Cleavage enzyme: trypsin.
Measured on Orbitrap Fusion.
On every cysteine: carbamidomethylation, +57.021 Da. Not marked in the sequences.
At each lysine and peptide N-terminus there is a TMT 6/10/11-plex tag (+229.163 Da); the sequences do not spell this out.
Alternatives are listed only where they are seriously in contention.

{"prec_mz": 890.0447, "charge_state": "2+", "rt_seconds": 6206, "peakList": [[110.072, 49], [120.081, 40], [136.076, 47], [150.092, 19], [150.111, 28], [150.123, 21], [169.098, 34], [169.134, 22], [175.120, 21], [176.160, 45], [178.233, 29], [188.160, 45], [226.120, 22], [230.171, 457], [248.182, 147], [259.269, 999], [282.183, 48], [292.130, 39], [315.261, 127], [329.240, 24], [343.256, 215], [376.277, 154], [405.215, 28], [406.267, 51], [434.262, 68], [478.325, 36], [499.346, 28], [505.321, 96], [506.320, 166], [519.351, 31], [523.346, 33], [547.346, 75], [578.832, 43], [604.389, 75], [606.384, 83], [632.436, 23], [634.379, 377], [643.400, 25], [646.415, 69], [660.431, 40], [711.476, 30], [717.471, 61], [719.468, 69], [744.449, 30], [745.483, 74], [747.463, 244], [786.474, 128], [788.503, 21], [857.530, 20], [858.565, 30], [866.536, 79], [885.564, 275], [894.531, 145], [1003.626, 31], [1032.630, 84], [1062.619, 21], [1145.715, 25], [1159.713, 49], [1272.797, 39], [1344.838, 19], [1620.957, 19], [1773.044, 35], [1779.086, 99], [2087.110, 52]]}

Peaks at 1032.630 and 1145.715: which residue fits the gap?
Gap of 113.085 observed, consistent with residue mass 113.084 for leucine or isoleucine (L/I).

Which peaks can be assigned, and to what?
376.277 -> y1, 505.321 -> y2, 604.389 -> y3, 717.471 -> y4, 788.503 -> y5, 885.564 -> y6, 1032.630 -> y7, 1145.715 -> y8, 343.256 -> b1, 506.320 -> b2, 634.379 -> b3, 747.463 -> b4, 894.531 -> b5, 1062.619 -> b7, 315.261 -> a1, 478.325 -> a2, 606.384 -> a3, 719.468 -> a4, 866.536 -> a5, 1779.086 -> prec, 169.098 -> internal-PA, 282.183 -> internal-PAL, 292.130 -> internal-YQ, 405.215 -> internal-YQL, 120.081 -> F immonium, 136.076 -> Y immonium, 230.171 -> tag ion

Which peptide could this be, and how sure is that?
LYQLFPALVEK (almost certain, 99%)

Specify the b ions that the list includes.
b1, b2, b3, b4, b5 and b7.

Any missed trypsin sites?
Count: 0.